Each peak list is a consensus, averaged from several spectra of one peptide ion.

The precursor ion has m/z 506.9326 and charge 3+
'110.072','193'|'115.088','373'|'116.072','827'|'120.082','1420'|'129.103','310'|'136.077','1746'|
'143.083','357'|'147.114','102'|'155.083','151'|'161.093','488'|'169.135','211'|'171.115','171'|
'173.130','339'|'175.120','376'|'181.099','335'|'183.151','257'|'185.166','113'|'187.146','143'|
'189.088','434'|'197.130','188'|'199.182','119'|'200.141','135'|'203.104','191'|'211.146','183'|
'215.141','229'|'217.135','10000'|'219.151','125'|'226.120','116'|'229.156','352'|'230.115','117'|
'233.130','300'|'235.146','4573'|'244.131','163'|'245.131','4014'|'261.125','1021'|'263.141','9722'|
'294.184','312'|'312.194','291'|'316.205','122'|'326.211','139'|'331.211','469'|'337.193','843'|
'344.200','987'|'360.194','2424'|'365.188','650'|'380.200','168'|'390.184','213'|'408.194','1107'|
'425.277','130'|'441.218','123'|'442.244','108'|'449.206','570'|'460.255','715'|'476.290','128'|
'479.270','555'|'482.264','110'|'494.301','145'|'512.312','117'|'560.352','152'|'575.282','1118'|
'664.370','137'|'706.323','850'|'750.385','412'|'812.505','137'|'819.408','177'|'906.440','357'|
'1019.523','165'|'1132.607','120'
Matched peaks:
| m/z | ion |
|---|---|
| 161.093 | a2 |
| 175.120 | y1 |
| 189.088 | b2 |
| 331.211 | y3 |
| 442.244 | y4-H2O |
| 460.255 | y4 |
| 482.264 | b5-H2O |
| 575.282 | y5 |
| 706.323 | y6 |
| 819.408 | y7 |
| 906.440 | y8 |
| 1019.523 | y9 |
| 1132.607 | y10 |
First choice: STPTLLSLMDEGVR
Posterior probability: 0.90
Calculated monoisotopic mass: 1517.7759 Da | Explained intensity: 10% | Protein: Uncharacterized sulfatase YdeN (ydeN, P77318) | Position in protein: 108-121 | Order taken from the database: S1-T2, P3-T4, G12-V13

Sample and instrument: Material from Escherichia coli was analysed. The fragments were produced by HCD.